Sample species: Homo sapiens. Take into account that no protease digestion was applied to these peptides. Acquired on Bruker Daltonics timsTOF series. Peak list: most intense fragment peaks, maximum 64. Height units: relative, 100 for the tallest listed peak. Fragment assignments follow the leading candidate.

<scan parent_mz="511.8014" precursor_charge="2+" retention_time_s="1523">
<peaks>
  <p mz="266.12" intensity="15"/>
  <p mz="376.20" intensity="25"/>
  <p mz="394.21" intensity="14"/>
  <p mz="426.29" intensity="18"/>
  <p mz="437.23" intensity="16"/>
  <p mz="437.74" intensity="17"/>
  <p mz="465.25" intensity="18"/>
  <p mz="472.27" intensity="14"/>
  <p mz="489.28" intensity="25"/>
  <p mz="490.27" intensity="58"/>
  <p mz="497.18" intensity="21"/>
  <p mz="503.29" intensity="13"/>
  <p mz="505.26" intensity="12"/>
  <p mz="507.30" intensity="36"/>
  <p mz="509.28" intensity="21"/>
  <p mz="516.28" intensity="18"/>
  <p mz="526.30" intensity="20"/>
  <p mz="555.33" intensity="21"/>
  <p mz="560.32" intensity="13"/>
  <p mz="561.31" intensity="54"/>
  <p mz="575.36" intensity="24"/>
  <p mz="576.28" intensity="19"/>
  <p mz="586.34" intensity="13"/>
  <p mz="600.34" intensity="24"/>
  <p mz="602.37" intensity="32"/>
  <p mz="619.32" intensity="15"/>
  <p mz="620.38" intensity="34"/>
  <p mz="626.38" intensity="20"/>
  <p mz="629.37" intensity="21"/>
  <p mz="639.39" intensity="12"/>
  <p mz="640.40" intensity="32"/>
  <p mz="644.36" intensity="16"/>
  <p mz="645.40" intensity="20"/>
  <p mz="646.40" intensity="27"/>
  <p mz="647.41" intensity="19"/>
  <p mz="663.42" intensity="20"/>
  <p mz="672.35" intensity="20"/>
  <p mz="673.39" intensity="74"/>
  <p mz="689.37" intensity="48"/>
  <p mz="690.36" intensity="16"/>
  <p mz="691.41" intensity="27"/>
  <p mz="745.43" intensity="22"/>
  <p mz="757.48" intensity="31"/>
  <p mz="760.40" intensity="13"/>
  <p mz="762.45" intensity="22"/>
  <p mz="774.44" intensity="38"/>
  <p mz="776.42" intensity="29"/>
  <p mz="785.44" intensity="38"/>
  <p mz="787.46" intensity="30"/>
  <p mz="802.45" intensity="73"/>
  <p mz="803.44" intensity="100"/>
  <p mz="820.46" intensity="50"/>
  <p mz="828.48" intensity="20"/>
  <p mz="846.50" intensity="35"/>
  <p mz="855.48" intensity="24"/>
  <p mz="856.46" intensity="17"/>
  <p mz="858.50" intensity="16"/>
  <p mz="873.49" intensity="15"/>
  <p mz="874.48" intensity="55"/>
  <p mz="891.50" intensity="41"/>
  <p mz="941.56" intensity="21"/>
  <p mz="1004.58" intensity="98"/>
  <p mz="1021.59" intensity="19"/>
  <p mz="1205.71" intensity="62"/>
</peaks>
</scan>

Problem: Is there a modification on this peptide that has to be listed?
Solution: The answer is no.

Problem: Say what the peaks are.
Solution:
  516.28 y5
  629.37 y6
  757.48 y7
  266.12 b2
  394.21 b3
  507.30 b4
  620.38 b5
  691.41 b6
  820.46 b7
  891.50 b8
  376.20 b3-H2O
  489.28 b4-H2O
  490.27 b4-NH3
  602.37 b5-H2O
  673.39 b6-H2O
  802.45 b7-H2O
  803.44 b7-NH3
  873.49 b8-H2O
  874.48 b8-NH3
  437.23 b8-H2O++
  437.74 b8-NH3++
  663.42 a6
  503.29 prec-NH3++

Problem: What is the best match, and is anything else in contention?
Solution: QHKLLAEAL, 0.99

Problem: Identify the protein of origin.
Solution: Gasdermin-D (GSDMD, P57764), residues 385 to 393.